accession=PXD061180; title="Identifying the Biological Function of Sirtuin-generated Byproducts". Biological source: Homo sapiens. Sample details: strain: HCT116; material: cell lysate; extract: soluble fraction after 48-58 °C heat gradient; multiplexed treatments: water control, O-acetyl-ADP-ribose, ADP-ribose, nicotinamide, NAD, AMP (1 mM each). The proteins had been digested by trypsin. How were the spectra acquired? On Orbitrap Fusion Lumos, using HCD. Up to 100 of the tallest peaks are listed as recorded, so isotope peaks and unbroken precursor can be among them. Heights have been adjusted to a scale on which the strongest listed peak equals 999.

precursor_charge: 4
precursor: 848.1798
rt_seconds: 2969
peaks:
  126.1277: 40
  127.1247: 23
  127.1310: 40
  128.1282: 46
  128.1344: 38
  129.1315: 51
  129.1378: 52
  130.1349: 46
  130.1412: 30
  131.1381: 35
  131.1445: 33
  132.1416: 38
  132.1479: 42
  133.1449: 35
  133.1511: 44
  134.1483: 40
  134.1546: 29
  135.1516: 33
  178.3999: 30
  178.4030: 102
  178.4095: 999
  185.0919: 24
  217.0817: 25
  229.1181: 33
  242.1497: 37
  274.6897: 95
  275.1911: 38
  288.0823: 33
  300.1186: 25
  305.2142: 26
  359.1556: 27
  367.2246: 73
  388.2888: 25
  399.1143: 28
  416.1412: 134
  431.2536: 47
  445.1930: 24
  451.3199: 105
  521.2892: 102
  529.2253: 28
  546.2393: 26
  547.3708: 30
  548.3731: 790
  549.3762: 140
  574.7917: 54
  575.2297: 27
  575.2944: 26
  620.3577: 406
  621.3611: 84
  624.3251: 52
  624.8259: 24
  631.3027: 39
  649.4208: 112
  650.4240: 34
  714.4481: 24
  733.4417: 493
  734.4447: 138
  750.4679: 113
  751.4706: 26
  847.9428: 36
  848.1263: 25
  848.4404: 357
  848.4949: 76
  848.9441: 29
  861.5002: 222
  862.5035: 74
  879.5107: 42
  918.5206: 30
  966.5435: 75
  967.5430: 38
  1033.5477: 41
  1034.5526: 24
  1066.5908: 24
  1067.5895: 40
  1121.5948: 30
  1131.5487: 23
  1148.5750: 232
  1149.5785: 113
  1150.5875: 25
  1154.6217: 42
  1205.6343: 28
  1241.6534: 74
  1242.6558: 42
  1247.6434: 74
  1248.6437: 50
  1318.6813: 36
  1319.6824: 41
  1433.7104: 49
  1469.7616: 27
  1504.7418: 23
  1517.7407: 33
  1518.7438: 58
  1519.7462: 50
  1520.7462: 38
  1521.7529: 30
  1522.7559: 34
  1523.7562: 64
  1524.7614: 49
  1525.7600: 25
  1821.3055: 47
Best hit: [TMTpro]-TDVIQGDDVADATSEVEVSSTSETTPK[TMTpro], 0.99
PTMs: a TMTpro tag on the N-terminus and a TMTpro tag on K27
Theoretical neutral mass: 3388.6866 Da
Share of listed intensity explained: 67%
Backbone bonds with an ion: 21 of 26
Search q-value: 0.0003
Observed mass: 3388.690 Da
Residues the ladder does not order: T1-D2, T13-V16, E17-V18
Assignments: 548.3731 -> y2, 733.4417 -> b4, 620.3577 -> b3, 1148.5750 -> b8, 861.5002 -> b5, 549.3762 -> y2 isotope, 734.4447 -> b4 isotope, 416.1412 -> internal-QGDD, 750.4679 -> y4, 1149.5785 -> b8 isotope, 649.4208 -> y3, 451.3199 -> y1, 521.2892 -> b2, 274.6897 -> y2(2+), 621.3611 -> b3 isotope, 966.5435 -> y6, 1241.6534 -> y9, 1247.6434 -> b9, 862.5035 -> b5 isotope, 367.2246 -> y4-NH3(2+), 129.1378 -> reporter ion, 129.1315 -> reporter ion, 1248.6437 -> b9 isotope, 1433.7104 -> b11, 431.2536 -> y5-H2O(2+), 130.1349 -> reporter ion, 128.1282 -> reporter ion, 133.1511 -> reporter ion, 132.1479 -> reporter ion, 1154.6217 -> y8, 879.5107 -> y5, 1242.6558 -> y9 isotope, 1319.6824 -> b10 isotope, 1033.5477 -> b7, 127.1310 -> reporter ion, 126.1277 -> reporter ion, 1067.5895 -> y7, 134.1483 -> reporter ion, 132.1416 -> reporter ion, 128.1344 -> reporter ion, 275.1911 -> y2(2+) isotope, 967.5430 -> y6 isotope, 242.1497 -> internal-IQ, 1318.6813 -> b10, 133.1449 -> reporter ion, 131.1381 -> reporter ion, 650.4240 -> y3 isotope, 229.1181 -> internal-EV, 131.1445 -> reporter ion, 135.1516 -> reporter ion, 288.0823 -> internal-GDD, 918.5206 -> b6, 130.1412 -> reporter ion, 134.1546 -> reporter ion, 1469.7616 -> y11, 359.1556 -> internal-ADAT, 751.4706 -> y4 isotope, 305.2142 -> intact tag, 1150.5875 -> b8 2nd isotope, 217.0817 -> internal-SE, 445.1930 -> internal-SEVE, 1034.5526 -> b7 isotope, 127.1247 -> reporter ion, 1504.7418 -> b12, 1131.5487 -> b8-NH3